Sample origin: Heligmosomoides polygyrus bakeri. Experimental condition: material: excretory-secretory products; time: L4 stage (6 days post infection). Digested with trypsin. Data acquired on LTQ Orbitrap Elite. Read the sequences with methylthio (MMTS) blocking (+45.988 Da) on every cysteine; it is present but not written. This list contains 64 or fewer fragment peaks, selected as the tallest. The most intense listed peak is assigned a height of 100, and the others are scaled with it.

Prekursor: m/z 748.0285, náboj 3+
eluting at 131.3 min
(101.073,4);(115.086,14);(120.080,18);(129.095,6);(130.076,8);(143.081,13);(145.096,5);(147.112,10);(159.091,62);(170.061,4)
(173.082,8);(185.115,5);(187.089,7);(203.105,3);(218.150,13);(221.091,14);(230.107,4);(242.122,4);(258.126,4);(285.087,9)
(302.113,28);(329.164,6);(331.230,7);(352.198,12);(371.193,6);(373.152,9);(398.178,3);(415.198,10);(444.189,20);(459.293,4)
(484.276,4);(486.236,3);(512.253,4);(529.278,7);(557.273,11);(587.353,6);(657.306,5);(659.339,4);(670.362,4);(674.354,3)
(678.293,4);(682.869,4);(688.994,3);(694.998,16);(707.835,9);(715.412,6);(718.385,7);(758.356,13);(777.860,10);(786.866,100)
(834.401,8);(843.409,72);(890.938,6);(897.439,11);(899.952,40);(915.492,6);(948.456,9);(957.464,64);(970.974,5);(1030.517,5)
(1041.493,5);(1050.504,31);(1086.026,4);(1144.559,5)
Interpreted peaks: -
First choice: no peptide assigned
Precursor neutral mass: 2241.064 Da